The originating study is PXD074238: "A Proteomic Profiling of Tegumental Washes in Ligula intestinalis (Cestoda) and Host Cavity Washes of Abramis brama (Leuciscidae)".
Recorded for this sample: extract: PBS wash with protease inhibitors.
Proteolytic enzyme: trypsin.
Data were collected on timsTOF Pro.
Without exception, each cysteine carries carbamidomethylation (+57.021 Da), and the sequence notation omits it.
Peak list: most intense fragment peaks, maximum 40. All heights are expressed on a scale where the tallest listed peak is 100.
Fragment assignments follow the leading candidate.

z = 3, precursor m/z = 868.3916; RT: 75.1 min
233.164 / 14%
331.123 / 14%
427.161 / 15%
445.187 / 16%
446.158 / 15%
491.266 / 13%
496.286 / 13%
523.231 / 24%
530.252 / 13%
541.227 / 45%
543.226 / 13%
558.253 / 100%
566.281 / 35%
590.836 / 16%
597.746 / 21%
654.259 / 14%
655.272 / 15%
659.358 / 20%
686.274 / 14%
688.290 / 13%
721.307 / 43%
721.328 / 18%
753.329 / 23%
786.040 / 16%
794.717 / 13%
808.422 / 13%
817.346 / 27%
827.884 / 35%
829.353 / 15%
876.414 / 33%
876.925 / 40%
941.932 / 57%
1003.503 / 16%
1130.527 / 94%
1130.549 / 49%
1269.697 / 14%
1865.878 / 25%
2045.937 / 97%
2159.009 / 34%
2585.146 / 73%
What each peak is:
331.123 → b3
427.161 → b4-18
530.252 → a5
541.227 → b5-17
558.253 → b5
659.358 → y5
721.307 → b6
876.414 → y15^2+
941.932 → y16^2+
1130.549 → y10
2045.937 → y17
2159.009 → y18
Peptide matches:
#1 DNTNLYMVMEYVPGGEMFSHLR (confidence 90%)
Modified residues: none
Cleavages seen: 7 of 21
Observed mass: 2602.153 Da